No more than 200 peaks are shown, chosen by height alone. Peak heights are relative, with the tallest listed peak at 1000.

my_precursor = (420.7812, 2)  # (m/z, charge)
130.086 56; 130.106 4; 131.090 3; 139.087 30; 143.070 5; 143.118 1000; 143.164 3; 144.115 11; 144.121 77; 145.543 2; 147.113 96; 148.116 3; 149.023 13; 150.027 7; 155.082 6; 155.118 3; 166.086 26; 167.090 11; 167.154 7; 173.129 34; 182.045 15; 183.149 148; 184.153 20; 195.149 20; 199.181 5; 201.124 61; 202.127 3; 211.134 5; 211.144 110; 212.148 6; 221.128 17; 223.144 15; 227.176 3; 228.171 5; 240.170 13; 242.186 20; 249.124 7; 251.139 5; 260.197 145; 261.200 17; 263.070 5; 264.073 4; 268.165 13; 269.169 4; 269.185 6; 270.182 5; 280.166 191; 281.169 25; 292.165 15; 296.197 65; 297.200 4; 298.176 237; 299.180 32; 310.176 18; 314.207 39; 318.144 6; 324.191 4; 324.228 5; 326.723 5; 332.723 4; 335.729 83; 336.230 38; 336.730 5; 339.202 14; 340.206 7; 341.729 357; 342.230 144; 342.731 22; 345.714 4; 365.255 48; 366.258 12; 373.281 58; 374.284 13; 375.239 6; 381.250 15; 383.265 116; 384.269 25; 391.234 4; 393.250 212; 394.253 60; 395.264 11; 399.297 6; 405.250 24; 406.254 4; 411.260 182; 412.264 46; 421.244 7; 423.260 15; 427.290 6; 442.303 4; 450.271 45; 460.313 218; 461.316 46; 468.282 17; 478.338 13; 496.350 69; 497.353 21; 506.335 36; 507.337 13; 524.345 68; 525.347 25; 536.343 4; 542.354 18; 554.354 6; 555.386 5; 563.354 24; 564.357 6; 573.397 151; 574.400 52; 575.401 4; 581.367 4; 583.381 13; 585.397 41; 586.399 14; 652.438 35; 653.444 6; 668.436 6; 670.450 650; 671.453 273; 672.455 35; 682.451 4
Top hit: [+57.0215]-LPLSLLK (prob. 0.45); [+57.0215]-LPISLLK (prob. 0.45)
Neutral mass: 839.548 Da
Marked peaks, assuming the first:
130.09: y1-NH3
131.09: y1-NH3 iso1
143.12: a1
144.12: a1 iso1
147.11: y1
148.12: y1 iso1
173.13: int(LS-CO)
183.15: int(PL-CO)
184.15: int(PL-CO) iso1
199.18: int(LL-CO)
201.12: int(LS)
202.13: int(LS) iso1
211.14: int(PL)
212.15: int(PL) iso1
227.18: int(LL)
240.17: a2
242.19: y2-H2O
260.20: y2
261.20: y2 iso1
268.17: b2
269.17: b2 iso1
280.17: int(PLS-H2O)
281.17: int(PLS-H2O) iso1
296.20: int(LSL-H2O)
297.20: int(LSL-H2O) iso1
298.18: int(PLS)
299.18: int(PLS) iso1
314.21: int(LSL)
326.72: y6-H2O^2+
335.73: y6^2+
336.23: y6^2+ iso1
336.73: y6^2+ iso2
373.28: y3
374.28: y3 iso1
381.25: b3
411.26: int(PLSL)
412.26: int(PLSL) iso1
427.29: int(LSLL)
442.30: y4-H2O
450.27: b4-H2O
460.31: y4
461.32: y4 iso1
468.28: b4
524.35: int(PLSLL)
525.35: int(PLSLL) iso1
555.39: y5-H2O
563.35: b5-H2O
564.36: b5-H2O iso1
573.40: y5
574.40: y5 iso1
575.40: y5 iso2
581.37: b5
652.44: y6-H2O
653.44: y6-H2O iso1
670.45: y6
671.45: y6 iso1
672.46: y6 iso2

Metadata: Derived from Mus musculus. For digestion, trypsin was used. MS used: Q Exactive.